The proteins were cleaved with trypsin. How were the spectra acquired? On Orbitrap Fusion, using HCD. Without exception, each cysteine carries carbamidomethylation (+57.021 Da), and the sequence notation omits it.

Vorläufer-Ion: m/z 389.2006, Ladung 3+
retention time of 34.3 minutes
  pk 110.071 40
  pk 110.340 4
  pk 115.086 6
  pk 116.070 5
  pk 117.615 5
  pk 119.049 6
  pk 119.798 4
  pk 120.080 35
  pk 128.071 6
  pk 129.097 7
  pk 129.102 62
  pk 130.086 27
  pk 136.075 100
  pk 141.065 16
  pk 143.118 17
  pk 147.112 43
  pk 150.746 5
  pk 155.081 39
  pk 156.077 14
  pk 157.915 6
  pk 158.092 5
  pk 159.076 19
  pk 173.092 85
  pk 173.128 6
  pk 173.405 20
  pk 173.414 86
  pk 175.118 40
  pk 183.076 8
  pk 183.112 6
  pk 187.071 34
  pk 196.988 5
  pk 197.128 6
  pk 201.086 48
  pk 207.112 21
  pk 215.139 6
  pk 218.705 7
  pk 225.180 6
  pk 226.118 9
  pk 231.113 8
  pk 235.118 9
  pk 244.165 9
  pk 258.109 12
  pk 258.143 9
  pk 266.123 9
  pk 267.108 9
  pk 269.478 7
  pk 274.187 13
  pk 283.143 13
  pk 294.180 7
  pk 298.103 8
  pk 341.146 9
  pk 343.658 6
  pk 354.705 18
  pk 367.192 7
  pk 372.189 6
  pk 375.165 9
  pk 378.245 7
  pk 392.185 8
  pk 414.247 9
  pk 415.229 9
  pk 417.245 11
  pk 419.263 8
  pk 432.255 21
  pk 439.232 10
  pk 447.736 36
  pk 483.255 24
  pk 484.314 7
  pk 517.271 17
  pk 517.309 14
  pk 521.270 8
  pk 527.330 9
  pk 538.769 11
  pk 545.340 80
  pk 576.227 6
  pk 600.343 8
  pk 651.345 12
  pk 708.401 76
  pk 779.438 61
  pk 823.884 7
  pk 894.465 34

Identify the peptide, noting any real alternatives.
- AEADAYIREK (0.99)

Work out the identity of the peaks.
y1-H2O (129.102) | y1-NH3 (130.086) | Y immonium (136.075) | y1 (147.112) | AD-CO internal (159.076) | a2 (173.092) | b2-H2O (183.076) | AD internal (187.071) | b2 (201.086) | ADA internal (258.109) | y2-H2O (258.143) | y5²⁺ (354.705) | y3-H2O (414.247) | y3-NH3 (415.229) | y3 (432.255) | y7²⁺ (447.736) | y8²⁺ (483.255) | y4-H2O (527.330) | y9-H2O²⁺ (538.769) | y4 (545.340) | y5 (708.401) | y6 (779.438) | y7 (894.465)

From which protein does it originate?
Microtubule-associated protein 1B (MAP1B, P46821), residues 980 to 989.

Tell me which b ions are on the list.
b2.

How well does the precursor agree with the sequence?
Error +2.1 ppm vs. calculated m/z 389.1998.

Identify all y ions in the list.
y1, y3, y4, y5, y6, y7 and y8.